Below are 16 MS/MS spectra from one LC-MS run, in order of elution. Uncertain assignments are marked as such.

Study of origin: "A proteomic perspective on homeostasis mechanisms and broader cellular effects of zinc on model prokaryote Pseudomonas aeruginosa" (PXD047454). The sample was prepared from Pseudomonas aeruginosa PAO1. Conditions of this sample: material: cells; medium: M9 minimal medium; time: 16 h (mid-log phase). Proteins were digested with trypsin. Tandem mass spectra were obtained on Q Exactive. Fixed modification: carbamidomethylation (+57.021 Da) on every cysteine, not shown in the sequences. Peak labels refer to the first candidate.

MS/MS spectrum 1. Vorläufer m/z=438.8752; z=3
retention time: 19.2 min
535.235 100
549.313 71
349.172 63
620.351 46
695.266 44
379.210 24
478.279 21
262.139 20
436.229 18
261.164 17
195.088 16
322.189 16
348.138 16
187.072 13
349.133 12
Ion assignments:
y2: 262.139
y3: 349.172
y5: 535.235
y6: 695.266
y6^2: 348.138
b3: 322.189
b4: 379.210
b5: 478.279
b6: 549.313
b7: 620.351
int GE: 187.072
int HG: 195.088
Sequence: LAHGVAACGESDK
Certainty: 99%
Next best: -
Elemental formula: C53H87N17O20S
Monoisotopic mass: 1313.6034 Da
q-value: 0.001
Protein match: Phosphogluconate dehydratase (edd, P31961)

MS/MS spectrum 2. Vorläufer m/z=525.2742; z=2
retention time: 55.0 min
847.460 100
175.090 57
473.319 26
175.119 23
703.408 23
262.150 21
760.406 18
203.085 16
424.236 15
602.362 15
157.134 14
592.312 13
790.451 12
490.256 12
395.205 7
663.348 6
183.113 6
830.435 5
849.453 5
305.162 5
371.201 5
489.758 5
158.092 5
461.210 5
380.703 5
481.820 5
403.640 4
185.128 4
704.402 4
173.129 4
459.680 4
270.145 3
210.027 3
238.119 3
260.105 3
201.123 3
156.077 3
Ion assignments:
y1: 175.119
y4: 473.319
y5: 602.362
y6: 703.408
y7: 790.451
y8: 847.460
y8^2: 424.236
y9^2: 489.758
b2: 203.085
b3: 260.105
y1-NH3: 158.092
y8-NH3: 830.435
a2: 175.090
Sequence: AMGSTEGLKR
Certainty: 99%
Next best: -
Elemental formula: C42H76N14O15S
Monoisotopic mass: 1048.5335 Da
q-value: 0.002
Protein match: ATP synthase subunit beta (atpD, Q9HT20)

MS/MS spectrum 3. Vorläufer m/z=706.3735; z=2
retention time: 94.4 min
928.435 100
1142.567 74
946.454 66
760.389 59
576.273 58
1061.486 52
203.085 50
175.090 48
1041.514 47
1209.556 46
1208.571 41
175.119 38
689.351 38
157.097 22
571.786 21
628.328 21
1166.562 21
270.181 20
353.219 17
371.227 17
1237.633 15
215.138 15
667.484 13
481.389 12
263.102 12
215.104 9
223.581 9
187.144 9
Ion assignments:
y9: 928.435
y10: 1041.514
y11: 1142.567
y11^2: 571.786
y12^2: 628.328
b2: 157.097
b3: 270.181
b4: 371.227
b12: 1166.562
y12-H2O: 1237.633
b4-H2O: 353.219
Sequence: GVLTITSATGENVK with a sodium ion in place of a proton (+21.982 Da); the site is not settled
Certainty: 40%
Next best: -

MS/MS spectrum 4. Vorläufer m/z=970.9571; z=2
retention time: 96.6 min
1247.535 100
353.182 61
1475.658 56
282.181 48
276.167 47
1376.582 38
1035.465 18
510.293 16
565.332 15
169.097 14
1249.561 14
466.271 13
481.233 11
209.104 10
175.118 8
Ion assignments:
y1: 175.118
y2: 276.167
y9: 1035.465
y11: 1247.535
y12: 1376.582
y13: 1475.658
b4: 353.182
b5: 466.271
b6: 565.332
int PA: 169.097
int PAI: 282.181
int PAIVE: 510.293
Sequence: PSPAIVEPDGELSEEDTR
Certainty: 90%
Next best: -
Elemental formula: C81H129N21O34
Monoisotopic mass: 1939.9011 Da
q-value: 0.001
Protein match: 3-demethoxyubiquinol 3-hydroxylase (coq7, Q9I5R6)

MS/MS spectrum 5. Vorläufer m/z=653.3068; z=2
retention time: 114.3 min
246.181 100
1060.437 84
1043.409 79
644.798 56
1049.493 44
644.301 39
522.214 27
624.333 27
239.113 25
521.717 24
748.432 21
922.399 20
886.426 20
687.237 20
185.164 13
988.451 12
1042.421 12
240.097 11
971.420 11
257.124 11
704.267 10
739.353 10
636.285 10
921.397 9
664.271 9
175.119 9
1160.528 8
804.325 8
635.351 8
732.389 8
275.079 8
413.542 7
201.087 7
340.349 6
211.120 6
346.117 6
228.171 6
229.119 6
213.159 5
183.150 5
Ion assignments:
y2: 246.181
y6: 624.333
y7: 739.353
y8: 886.426
y9: 1049.493
b2: 257.124
b9: 1060.437
y2-H2O: 228.171
y10-NH3: 1160.528
b2-H2O: 239.113
b2-NH3: 240.097
b5-H2O: 664.271
b9-H2O: 1042.421
b9-NH3: 1043.409
prec-H2O^2: 644.301
prec-NH3^2: 644.798
Sequence: QQYFDGALDVK, carrying a sodium ion in place of a proton (+21.982 Da) at an undetermined site
Certainty: 90%
Next best: -
Protein match: Porin B (oprB, Q51485)

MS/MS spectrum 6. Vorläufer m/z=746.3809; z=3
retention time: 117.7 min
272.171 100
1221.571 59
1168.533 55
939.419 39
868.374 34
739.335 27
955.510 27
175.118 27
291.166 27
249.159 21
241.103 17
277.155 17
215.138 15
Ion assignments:
y1: 175.118
y6: 739.335
y7: 868.374
y8: 939.419
y10: 1168.533
b2: 277.155
b9: 955.510
a2: 249.159
int IT: 215.138
Sequence: YLAKPGDPLITQAESSDFQR isolated at M+1
Certainty: 90%
Next best: -
Elemental formula: C99H154N26O33
Monoisotopic mass: 2235.1172 Da
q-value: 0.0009
Protein match: Peptidase M14 domain-containing protein (PA3054, Q9HZF4)

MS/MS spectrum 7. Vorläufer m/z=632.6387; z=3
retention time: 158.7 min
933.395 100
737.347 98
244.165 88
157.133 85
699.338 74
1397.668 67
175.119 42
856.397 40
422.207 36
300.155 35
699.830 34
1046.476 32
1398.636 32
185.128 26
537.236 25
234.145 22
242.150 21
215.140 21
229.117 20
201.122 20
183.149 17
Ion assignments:
y2: 234.145
y4: 422.207
y5: 537.236
y7: 737.347
y13: 1397.668
y13^2: 699.338
y16^2: 856.397
b2: 185.128
b3: 300.155
b9: 933.395
b10: 1046.476
a2: 157.133
int LS: 201.122
int DL: 229.117
Sequence: LADAQPAEDLLSLDGMSK plus a sodium ion in place of a proton (+21.982 Da), site not determined
Certainty: 90%
Next best: -
Protein match: Transcription termination/antitermination protein NusA (nusA, Q9HV54)

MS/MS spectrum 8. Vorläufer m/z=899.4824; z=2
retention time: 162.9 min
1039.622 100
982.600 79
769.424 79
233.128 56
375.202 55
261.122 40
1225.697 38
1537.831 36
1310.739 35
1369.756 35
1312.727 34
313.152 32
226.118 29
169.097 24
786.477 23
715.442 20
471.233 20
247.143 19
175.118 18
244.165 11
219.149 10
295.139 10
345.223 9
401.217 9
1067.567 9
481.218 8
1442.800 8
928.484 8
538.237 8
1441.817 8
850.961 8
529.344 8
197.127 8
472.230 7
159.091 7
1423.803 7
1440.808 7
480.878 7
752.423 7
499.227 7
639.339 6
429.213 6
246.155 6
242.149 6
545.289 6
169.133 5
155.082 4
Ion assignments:
y1: 175.118
y2: 246.155
y3: 345.223
y5: 529.344
y7: 715.442
y8: 786.477
y10: 982.600
y11: 1039.622
y12: 1225.697
y13: 1312.727
y14: 1369.756
y15: 1440.808
y16: 1537.831
y16^2: 769.424
y17^2: 850.961
b2: 261.122
b4: 429.213
a2: 233.128
a4: 401.217
int GP: 155.082
int PA: 169.097
int PV-CO: 169.133
int PV: 197.127
int PAG: 226.118
int PAGS: 313.152
int PAGSW: 499.227
imm(W): 159.091
y15 isotope: 1441.817
Sequence: PYPAGSWGPVASVALVAR
Certainty: 99%
Next best: -
Elemental formula: C84H128N22O22
Monoisotopic mass: 1796.9574 Da
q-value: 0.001
Protein match: Glucose-6-phosphate 1-dehydrogenase (zwf, O68282)

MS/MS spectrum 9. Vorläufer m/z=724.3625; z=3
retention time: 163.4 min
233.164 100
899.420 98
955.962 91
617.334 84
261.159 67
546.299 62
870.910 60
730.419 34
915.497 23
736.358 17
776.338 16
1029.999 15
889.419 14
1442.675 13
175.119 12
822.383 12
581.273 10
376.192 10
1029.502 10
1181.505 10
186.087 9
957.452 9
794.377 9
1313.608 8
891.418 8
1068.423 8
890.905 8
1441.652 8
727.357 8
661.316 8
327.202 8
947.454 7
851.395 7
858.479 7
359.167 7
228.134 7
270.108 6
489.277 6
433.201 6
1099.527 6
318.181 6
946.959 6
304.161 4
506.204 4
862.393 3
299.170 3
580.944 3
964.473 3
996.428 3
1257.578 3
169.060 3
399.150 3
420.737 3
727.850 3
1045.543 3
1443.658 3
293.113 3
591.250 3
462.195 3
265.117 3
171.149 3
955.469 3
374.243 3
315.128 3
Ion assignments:
y1: 175.119
y3: 376.192
y4: 489.277
y5: 546.299
y6: 617.334
y7: 730.419
y8: 858.479
y9: 915.497
y13^2: 736.358
y15^2: 822.383
y16^2: 870.910
y17^2: 899.420
y18^2: 955.962
y19^2: 1029.502
b2: 261.159
b3: 374.243
b8: 851.395
b9: 964.473
b12: 1313.608
b13: 1441.652
y3-NH3: 359.167
y8-H2O^2: 420.737
y13-H2O^2: 727.357
y13-NH3^2: 727.850
y16-NH3^2: 862.393
y17-NH3^2: 890.905
y18-H2O^2: 946.959
y18-NH3^2: 947.454
a2: 233.164
int GQ: 186.087
int IN: 228.134
int E(+21.98)I: 265.117
int PGD: 270.108
int YE: 293.113
int GQL: 299.170
int EGQ: 315.128
int FLG: 318.181
y19^2 isotope: 1029.999
Sequence: LFLGPGDEIYEGQLAGINSR + a sodium ion in place of a proton (+21.982 Da) (site open)
Certainty: 90%
Next best: -
Protein match: Large ribosomal subunit assembly factor BipA (typA, Q9HU67)

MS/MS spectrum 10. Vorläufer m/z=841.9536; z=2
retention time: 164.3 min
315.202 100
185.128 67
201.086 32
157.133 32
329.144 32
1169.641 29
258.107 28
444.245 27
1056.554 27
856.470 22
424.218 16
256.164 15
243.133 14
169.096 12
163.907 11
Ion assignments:
y3: 315.202
y4: 444.245
y8: 856.470
y10: 1056.554
y11: 1169.641
b2: 185.128
b3: 256.164
a2: 157.133
int PA: 169.096
int AE: 201.086
int LE: 243.133
int EQ: 258.107
int AEQ: 329.144
Sequence: ALAEQLEALEGLEPAK isolated at M+1
Certainty: 90%
Next best: -
Elemental formula: C74H124N18O26
Monoisotopic mass: 1680.8934 Da
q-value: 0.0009
Protein match: NH(3)-dependent NAD(+) synthetase (nadE, Q9HUP3)

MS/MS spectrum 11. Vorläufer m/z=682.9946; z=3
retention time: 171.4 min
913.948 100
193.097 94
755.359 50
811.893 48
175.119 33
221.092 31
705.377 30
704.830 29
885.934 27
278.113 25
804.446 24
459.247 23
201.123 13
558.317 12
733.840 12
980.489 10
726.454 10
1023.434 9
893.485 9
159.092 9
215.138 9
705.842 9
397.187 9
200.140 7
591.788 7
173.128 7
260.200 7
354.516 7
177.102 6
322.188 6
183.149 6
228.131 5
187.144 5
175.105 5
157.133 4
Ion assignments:
y1: 175.119
y2: 322.188
y3: 459.247
y4: 558.317
y5: 705.377
y6: 804.446
y10^2: 591.788
y12^2: 704.830
y13^2: 755.359
y14^2: 811.893
y16^2: 913.948
b2: 221.092
b3: 278.113
a2: 193.097
int IT-CO: 187.144
int IT: 215.138
Sequence: GYGFITPESGPDVFVHFR plus a sodium ion in place of a proton (+21.982 Da), site not determined
Certainty: 90%
Next best: -
Protein match: Probable cold-shock protein (PA0456, Q9I662)

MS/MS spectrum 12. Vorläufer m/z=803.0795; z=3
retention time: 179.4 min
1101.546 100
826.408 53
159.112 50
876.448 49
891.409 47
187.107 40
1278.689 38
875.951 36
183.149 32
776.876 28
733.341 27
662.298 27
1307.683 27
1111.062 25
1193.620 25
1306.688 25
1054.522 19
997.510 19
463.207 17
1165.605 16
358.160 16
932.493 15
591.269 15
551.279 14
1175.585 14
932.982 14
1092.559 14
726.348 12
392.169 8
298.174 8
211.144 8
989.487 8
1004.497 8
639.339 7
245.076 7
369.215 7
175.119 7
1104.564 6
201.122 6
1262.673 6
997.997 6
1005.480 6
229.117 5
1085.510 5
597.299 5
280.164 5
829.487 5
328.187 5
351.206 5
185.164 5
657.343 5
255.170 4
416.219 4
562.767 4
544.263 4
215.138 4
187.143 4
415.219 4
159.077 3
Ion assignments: no ion series assigned
Sequence: no confident match

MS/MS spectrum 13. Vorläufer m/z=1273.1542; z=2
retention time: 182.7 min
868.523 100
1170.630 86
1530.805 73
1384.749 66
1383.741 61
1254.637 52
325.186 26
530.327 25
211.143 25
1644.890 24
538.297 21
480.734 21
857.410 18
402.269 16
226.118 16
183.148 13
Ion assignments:
y4: 402.269
y5: 530.327
y8: 868.523
y11: 1170.630
y14: 1383.741
y15: 1530.805
int LP-CO: 183.148
int LP: 211.143
int PQ: 226.118
int PLN: 325.186
int PQIQA: 538.297
y14 isotope: 1384.749
Sequence: DLPLNSTCIFGGVGMNPQIQALAK isolated at M+1
Certainty: 90%
Next best: -
Elemental formula: C111H182N30O34S2
Monoisotopic mass: 2543.2876 Da
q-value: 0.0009
Protein match: ATP-dependent RNA helicase RhlE (rhlE, Q9I689)

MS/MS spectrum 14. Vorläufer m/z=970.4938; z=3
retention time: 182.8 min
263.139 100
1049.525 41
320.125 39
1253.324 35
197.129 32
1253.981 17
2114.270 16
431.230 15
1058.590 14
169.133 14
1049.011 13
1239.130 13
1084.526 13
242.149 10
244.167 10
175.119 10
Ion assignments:
y5^2: 244.167
y21^2: 1049.011
y22^2: 1084.526
y25^2: 1239.130
b3: 320.125
Sequence: GDFIPVIAPIGVGSNGESYNINADLVAGK + a sodium ion in place of a proton (+21.982 Da) (site open)
Certainty: 40%
Next best: -

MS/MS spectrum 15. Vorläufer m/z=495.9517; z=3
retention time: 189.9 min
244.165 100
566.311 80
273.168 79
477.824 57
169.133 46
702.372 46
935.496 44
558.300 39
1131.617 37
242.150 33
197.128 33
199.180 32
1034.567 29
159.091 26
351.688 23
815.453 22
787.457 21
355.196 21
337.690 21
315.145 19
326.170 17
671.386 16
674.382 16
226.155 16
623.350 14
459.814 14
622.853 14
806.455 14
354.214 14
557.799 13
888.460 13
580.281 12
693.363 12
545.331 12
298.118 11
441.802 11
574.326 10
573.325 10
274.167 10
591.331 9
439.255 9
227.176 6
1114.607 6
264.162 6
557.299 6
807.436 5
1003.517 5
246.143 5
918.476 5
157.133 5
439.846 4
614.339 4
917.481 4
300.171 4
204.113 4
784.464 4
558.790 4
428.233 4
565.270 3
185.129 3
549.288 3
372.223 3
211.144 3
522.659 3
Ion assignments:
y2: 244.165
y3: 372.223
y4: 558.300
y5: 671.386
y6: 784.464
y7: 935.496
y8: 1034.567
y9: 1131.617
y9^2: 566.311
y10^2: 622.853
b3: 242.150
b7: 702.372
b8: 815.453
y2-H2O: 226.155
y3-H2O: 354.214
y3-NH3: 355.196
y7-H2O: 917.481
y7-NH3: 918.476
y9-H2O^2: 557.299
y9-NH3^2: 557.799
y10-NH3^2: 614.339
a7: 674.382
int AL-CO: 157.133
int PV-CO: 169.133
int AL: 185.129
int PV: 197.128
int LL-CO: 199.180
int LP: 211.144
int LL: 227.176
int IW: 300.171
int WQ: 315.145
imm(W): 159.091
y10^2 isotope: 623.350
Sequence: GALLPVELIWQPK and a sodium ion in place of a proton (+21.982 Da), position not fixed by the fragments
Certainty: 90%
Next best: -

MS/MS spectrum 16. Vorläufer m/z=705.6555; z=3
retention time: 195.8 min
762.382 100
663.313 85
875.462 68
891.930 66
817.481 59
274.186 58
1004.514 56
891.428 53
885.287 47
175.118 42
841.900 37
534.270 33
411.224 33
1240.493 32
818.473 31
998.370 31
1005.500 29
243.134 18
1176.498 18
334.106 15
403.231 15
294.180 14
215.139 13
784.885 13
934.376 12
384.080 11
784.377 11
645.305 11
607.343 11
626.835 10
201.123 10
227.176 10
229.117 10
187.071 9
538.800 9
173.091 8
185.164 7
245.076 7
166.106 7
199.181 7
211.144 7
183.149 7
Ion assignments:
y1: 175.118
y2: 274.186
y3: 403.231
y4: 534.270
y5: 663.313
y6: 762.382
y7: 875.462
y8: 1004.514
y13^2: 784.377
y14^2: 841.900
y15^2: 891.428
b2: 187.071
b3: 334.106
b8: 885.287
b9: 998.370
b11: 1240.493
y5-H2O: 645.305
b9-CH4SO: 934.376
b11-CH4SO: 1176.498
int LL-CO: 199.181
int VE-CO: 201.123
int EL-CO: 215.139
int LL: 227.176
int VE: 229.117
int EL: 243.134
y13^2 isotope: 784.885
y15^2 isotope: 891.930
Sequence: ADM(+15.99)VDDAELLELVEMEVR with a sodium ion in place of a proton (+21.982 Da) (unlocalised)
Certainty: 90%
Next best: -
Protein match: Elongation factor Tu (tufA, P09591)